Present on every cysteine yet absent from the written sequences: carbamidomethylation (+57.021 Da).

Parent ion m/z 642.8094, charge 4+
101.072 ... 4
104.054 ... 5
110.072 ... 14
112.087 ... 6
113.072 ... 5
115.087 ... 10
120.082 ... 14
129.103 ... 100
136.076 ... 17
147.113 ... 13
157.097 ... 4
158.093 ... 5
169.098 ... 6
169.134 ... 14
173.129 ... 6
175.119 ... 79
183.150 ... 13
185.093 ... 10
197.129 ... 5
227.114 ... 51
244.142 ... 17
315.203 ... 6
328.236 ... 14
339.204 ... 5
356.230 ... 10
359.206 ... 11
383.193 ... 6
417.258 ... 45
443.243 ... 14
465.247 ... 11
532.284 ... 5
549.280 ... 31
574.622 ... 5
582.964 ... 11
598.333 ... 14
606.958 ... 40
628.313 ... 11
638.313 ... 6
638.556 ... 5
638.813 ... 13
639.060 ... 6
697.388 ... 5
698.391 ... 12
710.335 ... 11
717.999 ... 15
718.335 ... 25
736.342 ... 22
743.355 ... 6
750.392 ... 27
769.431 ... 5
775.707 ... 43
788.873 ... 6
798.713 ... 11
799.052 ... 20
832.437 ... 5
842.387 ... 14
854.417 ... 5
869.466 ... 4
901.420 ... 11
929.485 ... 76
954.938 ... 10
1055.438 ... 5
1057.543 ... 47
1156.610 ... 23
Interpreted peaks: y1 +R (175.12) | y4 +GGK (417.26) | y5 +D (532.28) | y7 +FA (750.39) | y13^2 (736.34) | y15^2 +PD (842.39) | y19^3 (710.34) | y20^3 +V (743.36) | y21^3 +P (775.71) | b2 +SR (244.14) | b6 (598.33) | b8^2 +MR (443.24) | b10^2 +PD (549.28) | b12^2 +GT (628.31) | b16^3 (606.96) | b19^3 +FAD (718.00) | b22^3 +GGK (798.71) | y1-NH3 (158.09) | b2-NH3 (227.11) | b16-NH3^2 (901.42) | prec-H2O^4 (638.31) | prec-NH3^4 (638.56) | internal-PV-CO (169.13) | internal-PV (197.13) | Imm-M (104.05) | Imm-R-NH3 (112.09) | Imm-F (120.08) | Imm-Y (136.08) | b19^3 iso1 (718.34) | b22^3 iso1 (799.05)
Possible sequences:
- SRPVSAMRPDGTYREDFADGGKR (prob. 90%)
Mods: none
Elemental formula: C107H170N36O36S
Error: -8.3 ppm
Bond coverage: 11 of 22
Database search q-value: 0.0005

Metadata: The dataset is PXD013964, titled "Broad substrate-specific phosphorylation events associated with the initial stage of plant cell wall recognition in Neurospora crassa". Origin (species): Neurospora crassa. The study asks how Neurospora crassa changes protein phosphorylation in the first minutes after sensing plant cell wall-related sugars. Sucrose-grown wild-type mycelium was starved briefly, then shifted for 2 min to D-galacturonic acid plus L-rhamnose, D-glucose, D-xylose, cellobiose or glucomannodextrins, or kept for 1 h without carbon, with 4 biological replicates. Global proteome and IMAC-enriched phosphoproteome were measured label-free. Recorded for this sample: strain: FGSC 2489; genotype: wild type; medium: Vogel's salts, pre-grown on 2% sucrose; treatment: D-galacturonic acid + L-rhamnose; dose: 1 mM each; time: 2 minute. Protease used: trypsin. The peptides were measured on Q Exactive.